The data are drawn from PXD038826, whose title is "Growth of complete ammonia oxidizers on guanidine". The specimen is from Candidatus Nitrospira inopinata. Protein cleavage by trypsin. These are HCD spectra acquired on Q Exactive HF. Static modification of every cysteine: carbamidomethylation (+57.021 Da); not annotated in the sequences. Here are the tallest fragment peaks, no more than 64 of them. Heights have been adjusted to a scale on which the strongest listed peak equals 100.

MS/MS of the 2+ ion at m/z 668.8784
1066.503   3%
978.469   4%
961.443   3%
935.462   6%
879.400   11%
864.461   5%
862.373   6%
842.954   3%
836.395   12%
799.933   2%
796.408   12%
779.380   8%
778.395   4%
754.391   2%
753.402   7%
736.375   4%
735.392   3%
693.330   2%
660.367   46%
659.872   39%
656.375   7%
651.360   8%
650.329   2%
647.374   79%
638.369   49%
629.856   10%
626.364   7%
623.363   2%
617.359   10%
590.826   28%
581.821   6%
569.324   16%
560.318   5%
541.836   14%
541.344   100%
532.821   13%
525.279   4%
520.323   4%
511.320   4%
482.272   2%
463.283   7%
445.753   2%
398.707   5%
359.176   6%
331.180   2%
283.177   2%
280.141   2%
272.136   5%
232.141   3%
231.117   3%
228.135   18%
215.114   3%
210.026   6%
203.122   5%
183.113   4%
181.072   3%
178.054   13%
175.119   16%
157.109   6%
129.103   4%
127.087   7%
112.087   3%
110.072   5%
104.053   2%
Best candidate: [Carbamyl]-PDLRRDPIVGR (very likely)
Formula: C56H97N21O17; Calculated monoisotopic mass: 1335.7371 Da; Error: +3.8 ppm; Matched intensity: 48%; Bonds covered: 5 of 10; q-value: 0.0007; Taxon: Candidatus Nitrospira; Neutral mass: 1335.742 Da
Identified fragments: y1 at 175.119 | y2 at 232.141 | y5 at 541.344 | y6 at 656.375 | b4 at 525.279 | b6 at 796.408 | b6(2+) at 398.707 | b10(2+) at 581.821 | y1-H2O at 157.109 | y2-NH3 at 215.114 | y6-H2O at 638.369 | y9-NH3(2+) at 532.821 | b6-H2O at 778.395 | b6-NH3 at 779.380 | precursor-H2O(2+) at 659.872 | precursor-NH3(2+) at 660.367 | RD internal at 272.136 | RDPI internal at 482.272 | immonium R-NH3 at 112.087